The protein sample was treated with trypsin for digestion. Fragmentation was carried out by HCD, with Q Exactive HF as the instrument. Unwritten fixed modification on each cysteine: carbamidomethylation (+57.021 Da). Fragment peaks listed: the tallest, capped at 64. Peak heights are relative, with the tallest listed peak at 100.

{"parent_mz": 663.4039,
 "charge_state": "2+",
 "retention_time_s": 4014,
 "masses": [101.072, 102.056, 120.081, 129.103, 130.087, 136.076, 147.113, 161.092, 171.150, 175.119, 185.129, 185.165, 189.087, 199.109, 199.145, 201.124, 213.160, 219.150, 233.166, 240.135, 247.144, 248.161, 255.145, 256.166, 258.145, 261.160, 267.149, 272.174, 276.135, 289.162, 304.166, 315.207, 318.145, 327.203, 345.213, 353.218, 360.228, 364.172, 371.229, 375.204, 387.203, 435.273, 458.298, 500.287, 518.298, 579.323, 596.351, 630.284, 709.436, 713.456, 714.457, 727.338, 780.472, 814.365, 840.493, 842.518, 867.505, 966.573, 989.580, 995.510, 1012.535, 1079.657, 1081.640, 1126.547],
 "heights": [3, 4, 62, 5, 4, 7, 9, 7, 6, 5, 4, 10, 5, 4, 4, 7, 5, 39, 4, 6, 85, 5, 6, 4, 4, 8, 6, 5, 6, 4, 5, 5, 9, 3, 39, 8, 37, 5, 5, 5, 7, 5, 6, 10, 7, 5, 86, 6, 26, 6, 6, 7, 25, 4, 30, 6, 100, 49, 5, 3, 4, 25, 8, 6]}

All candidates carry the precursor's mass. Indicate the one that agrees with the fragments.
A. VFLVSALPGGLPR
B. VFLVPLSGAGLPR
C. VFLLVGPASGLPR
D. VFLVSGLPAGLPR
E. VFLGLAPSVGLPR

Choice A (VFLVSALPGGLPR).

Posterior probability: 99%
Fragment assignments:
175.119  y1
272.174  y2
596.351  y6
709.436  y7
780.472  y8
867.505  y9
966.573  y10
1079.657  y11
247.144  b2
360.228  b3
255.145  y2-NH3
579.323  y6-NH3
219.150  a2
185.129  internal-AL
185.165  internal-LV-CO
213.160  internal-LV
233.166  internal-FL-CO
240.135  internal-VSA-H2O
258.145  internal-VSA
261.160  internal-FL
371.229  internal-LVSA
120.081  imm. F